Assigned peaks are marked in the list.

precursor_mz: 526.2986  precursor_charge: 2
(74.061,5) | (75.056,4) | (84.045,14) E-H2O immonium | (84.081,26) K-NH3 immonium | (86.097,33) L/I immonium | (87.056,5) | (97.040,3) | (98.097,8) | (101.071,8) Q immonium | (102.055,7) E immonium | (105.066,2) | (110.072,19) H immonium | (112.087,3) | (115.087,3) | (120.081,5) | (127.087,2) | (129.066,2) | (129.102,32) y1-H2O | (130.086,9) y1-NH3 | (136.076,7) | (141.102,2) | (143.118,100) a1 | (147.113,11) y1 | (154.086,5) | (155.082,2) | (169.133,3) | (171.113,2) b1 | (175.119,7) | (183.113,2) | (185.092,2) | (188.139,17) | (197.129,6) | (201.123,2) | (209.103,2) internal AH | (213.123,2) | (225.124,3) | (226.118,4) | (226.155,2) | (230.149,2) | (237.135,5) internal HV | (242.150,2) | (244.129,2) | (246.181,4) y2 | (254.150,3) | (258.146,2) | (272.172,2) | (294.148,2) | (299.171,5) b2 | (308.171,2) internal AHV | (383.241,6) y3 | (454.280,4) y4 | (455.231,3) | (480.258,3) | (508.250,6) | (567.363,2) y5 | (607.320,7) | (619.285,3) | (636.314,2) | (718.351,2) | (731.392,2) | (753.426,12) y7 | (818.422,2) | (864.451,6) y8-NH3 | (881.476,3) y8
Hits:
#1 (cam)-LQGEIAHVK | 90%
Molecular formula: C46H78N14O14
Explained intensity: 67%
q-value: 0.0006
Source protein: Keratin, type II cytoskeletal 2 epidermal (KRT2, P35908)
Protein positions: 406-414
Neutral mass: 1050.583 Da

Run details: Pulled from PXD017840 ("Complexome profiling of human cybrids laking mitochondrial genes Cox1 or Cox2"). The origin of the sample is Homo sapiens. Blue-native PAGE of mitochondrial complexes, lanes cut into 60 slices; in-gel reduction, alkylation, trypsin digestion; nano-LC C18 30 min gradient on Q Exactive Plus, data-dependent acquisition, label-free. Digestion protease: trypsin. Fragment ions were generated by HCD.